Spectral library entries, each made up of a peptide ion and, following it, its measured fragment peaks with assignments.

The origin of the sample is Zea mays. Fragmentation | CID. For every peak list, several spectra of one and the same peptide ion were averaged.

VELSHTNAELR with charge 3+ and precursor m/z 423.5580
-----
1. 928.485|85
2. 927.446|193 "y8"
3. 910.420|75 "y8-NH3"
4. 909.446|136 "y8-H2O"
5. 840.425|197 "y7"
6. 749.385|419
7. 748.369|97
8. 716.418|315
9. 703.364|1000 "y6"
10. 691.352|75
11. 690.342|71
12. 685.350|65 "y6-H2O"
13. 685.344|92
14. 659.335|92
15. 650.317|641
16. 640.255|108
17. 636.302|91
18. 633.298|193
19. 632.295|78
20. 625.326|64
21. 624.306|86
22. 620.303|125
23. 620.273|87
24. 618.287|107
25. 605.316|59
26. 605.300|74
27. 603.338|180
28. 602.318|495 "y5"
29. 585.793|199 "y10++ 13C"
30. 585.287|152 "y10++"
31. 580.323|104
32. 579.761|63
33. 576.781|125 "y10-NH3++"
34. 576.298|57 "y10-H2O++"
35. 567.781|166
36. 535.216|80
37. 520.771|100 "y9++"
38. 507.249|127
39. 504.247|114
40. 503.253|218
41. 488.273|94 "y4"
42. 480.246|325
43. 467.222|152 "internal-ELSH"
44. 464.227|136 "y8++"
45. 458.212|63
46. 455.720|122 "y8-NH3++"
47. 455.224|76 "y8-H2O++"
48. 421.210|130
49. 420.722|86 "y7++"
50. 420.692|92
51. 417.245|57 "y3"
52. 413.210|60
53. 411.706|133 "y7-H2O++"
54. 409.214|171
55. 394.173|119
56. 357.195|62
57. 344.191|60
58. 343.182|60 "y6-H2O++"
59. 341.694|123
60. 288.201|222 "y2"
61. 283.644|63 "b5++"
62. 266.151|123
63. 225.093|68
64. 155.079|62
-----
Chance of being right: 99%

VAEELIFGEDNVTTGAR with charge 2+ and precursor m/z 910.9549
-----
1. 1279.611|227 "y12"
2. 1166.525|1000 "y11"
3. 1019.462|804 "y10"
4. 962.443|227 "y9"
5. 912.908|127
6. 912.569|167
7. 833.399|229 "y8"
8. 802.421|253 "b7"
9. 718.375|140 "y7"
10. 655.357|734 "b6"
11. 627.360|156 "a6"
12. 556.289|228
13. 542.273|894 "b5"
14. 524.262|109 "b5-H2O"
15. 514.278|262 "a5"
16. 505.263|194 "y5"
17. 443.207|319 "internal-AEEL"
18. 429.189|261 "b4"
19. 404.215|141 "y4"
20. 372.174|135 "internal-EEL"
21. 330.123|115 "internal-AEE"
-----
Chance of being right: 99%

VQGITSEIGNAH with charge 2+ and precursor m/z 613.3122
-----
1. 1109.500|120 "y11-NH3"
2. 1077.521|29
3. 998.476|955 "y10"
4. 981.458|129 "y10-NH3"
5. 978.463|308
6. 977.460|167
7. 976.466|42
8. 976.440|60
9. 953.462|28
10. 942.474|30 "y9 13C"
11. 941.457|193 "y9"
12. 890.420|40
13. 886.414|62
14. 843.407|70
15. 828.372|1000 "y8"
16. 825.396|48
17. 811.351|118 "y8-NH3"
18. 810.364|118 "y8-H2O"
19. 772.379|42
20. 761.391|72
21. 760.392|37
22. 738.338|32
23. 737.340|31
24. 727.326|624 "y7"
25. 712.338|33
26. 710.310|54 "y7-NH3"
27. 709.311|41 "y7-H2O"
28. 690.293|30
29. 679.326|30
30. 673.308|89
31. 656.287|42
32. 647.366|68
33. 645.359|52
34. 641.307|38 "y6 13C"
35. 640.293|186 "y6"
36. 623.277|48 "y6-NH3"
37. 622.291|42 "y6-H2O"
38. 604.790|54 "precursor-NH3++"
39. 604.299|50 "precursor-H2O++"
40. 595.786|77
41. 587.288|32
42. 586.312|38 "b6"
43. 563.769|160 "y11++"
44. 554.765|188 "y11-H2O++"
45. 546.249|37
46. 527.229|26
47. 514.250|32
48. 511.253|259 "y5"
49. 492.236|84
50. 489.278|32
51. 452.203|50
52. 400.217|44 "internal-QGIT"
53. 398.236|61 "b4"
54. 398.171|269 "y4"
55. 386.193|31
56. 384.194|36
57. 383.184|69
58. 370.239|136 "a4"
59. 353.212|38
60. 341.148|51 "y3"
61. 318.125|38 "internal-TSE"
62. 285.150|319 "b3"
63. 228.128|131 "b2"
64. 219.145|32
-----
Chance of being right: 99%

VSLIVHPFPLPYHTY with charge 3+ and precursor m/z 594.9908
-----
1. 1271.665|130
2. 1271.588|241 "y10"
3. 1134.550|850 "y9"
4. 1005.573|240
5. 1004.588|236
6. 917.588|170
7. 914.489|140
8. 894.526|184
9. 890.432|1000 "y7"
10. 853.417|171
11. 847.432|156
12. 842.936|827
13. 842.424|148 "y14++"
14. 834.434|130
15. 798.922|462 "y13++"
16. 798.311|129
17. 794.878|184
18. 794.211|201
19. 763.384|135
20. 754.830|148
21. 751.898|146
22. 742.885|354 "y12++ 13C"
23. 742.373|420 "y12++"
24. 733.894|301
25. 729.886|182
26. 712.394|189
27. 703.386|195
28. 701.379|261
29. 700.389|171
30. 690.819|156
31. 686.348|196
32. 680.297|600 "y5"
33. 672.829|253
34. 669.363|127
35. 664.287|185
36. 662.288|140 "y5-H2O"
37. 661.817|248
38. 636.802|351
39. 636.315|350 "y10++"
40. 608.315|132 "internal-PLPYH"
41. 588.647|150
42. 580.268|176
43. 576.269|201
44. 573.712|168
45. 562.293|223
46. 560.211|127
47. 559.151|168
48. 553.179|205
49. 550.324|302
50. 541.354|173
51. 532.242|139
52. 505.301|146
53. 500.278|199
54. 499.241|160
55. 492.503|187
56. 491.166|150
57. 481.255|150 "internal-VHPF"
58. 477.876|191
59. 421.177|129
60. 420.184|351 "y3"
61. 398.163|216
62. 350.210|138 "internal-IVH"
63. 283.123|238 "y2"
64. 237.132|135
-----
Chance of being right: 99%